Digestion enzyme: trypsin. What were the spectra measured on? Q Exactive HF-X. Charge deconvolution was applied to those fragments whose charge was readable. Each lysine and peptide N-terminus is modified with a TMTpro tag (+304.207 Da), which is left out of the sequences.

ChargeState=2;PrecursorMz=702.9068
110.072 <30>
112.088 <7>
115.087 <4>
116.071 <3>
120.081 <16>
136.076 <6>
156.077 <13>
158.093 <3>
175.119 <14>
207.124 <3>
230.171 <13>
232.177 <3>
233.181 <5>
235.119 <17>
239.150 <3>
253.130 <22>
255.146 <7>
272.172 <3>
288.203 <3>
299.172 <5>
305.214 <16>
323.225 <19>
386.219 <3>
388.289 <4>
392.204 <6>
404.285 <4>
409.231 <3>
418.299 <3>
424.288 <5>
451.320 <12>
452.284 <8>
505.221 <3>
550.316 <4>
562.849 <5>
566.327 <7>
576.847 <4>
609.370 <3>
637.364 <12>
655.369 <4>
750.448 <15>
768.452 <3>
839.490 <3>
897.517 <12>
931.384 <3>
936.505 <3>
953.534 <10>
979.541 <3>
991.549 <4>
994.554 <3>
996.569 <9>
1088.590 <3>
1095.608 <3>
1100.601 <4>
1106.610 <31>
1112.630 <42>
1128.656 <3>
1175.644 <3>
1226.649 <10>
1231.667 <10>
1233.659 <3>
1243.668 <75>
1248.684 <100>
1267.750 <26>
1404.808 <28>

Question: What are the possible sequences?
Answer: FNALFVRPH, secure

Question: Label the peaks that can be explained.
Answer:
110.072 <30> [imm. H]
112.088 <7> [imm. R-NH3]
115.087 <4> [unassigned]
116.071 <3> [unassigned]
120.081 <16> [imm. F]
136.076 <6> [unassigned]
156.077 <13> [y(1)]
158.093 <3> [unassigned]
175.119 <14> [unassigned]
207.124 <3> [unassigned]
230.171 <13> [unassigned]
232.177 <3> [unassigned]
233.181 <5> [unassigned]
235.119 <17> [y(2)-H2O]
239.150 <3> [unassigned]
253.130 <22> [y(2)]
255.146 <7> [unassigned]
272.172 <3> [unassigned]
288.203 <3> [unassigned]
299.172 <5> [internal-NAL]
305.214 <16> [intact tag]
323.225 <19> [unassigned]
386.219 <3> [unassigned]
388.289 <4> [unassigned]
392.204 <6> [y(3)-NH3]
404.285 <4> [unassigned]
409.231 <3> [y(3)]
418.299 <3> [unassigned]
424.288 <5> [a(1)]
451.320 <12> [unassigned]
452.284 <8> [b(1)]
505.221 <3> [unassigned]
550.316 <4> [unassigned]
562.849 <5> [unassigned]
566.327 <7> [b(2)]
576.847 <4> [b(7)^2+]
609.370 <3> [a(3)]
637.364 <12> [b(3)]
655.369 <4> [y(5)]
750.448 <15> [b(4)]
768.452 <3> [y(6)]
839.490 <3> [y(7)]
897.517 <12> [b(5)]
931.384 <3> [unassigned]
936.505 <3> [y(8)-NH3]
953.534 <10> [y(8)]
979.541 <3> [unassigned]
991.549 <4> [unassigned]
994.554 <3> [unassigned]
996.569 <9> [unassigned]
1088.590 <3> [unassigned]
1095.608 <3> [unassigned]
1100.601 <4> [unassigned]
1106.610 <31> [unassigned]
1112.630 <42> [unassigned]
1128.656 <3> [unassigned]
1175.644 <3> [unassigned]
1226.649 <10> [unassigned]
1231.667 <10> [unassigned]
1233.659 <3> [unassigned]
1243.668 <75> [unassigned]
1248.684 <100> [unassigned]
1267.750 <26> [unassigned]
1404.808 <28> [precursor]

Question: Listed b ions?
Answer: b1, b2, b3, b4, b5 and b7.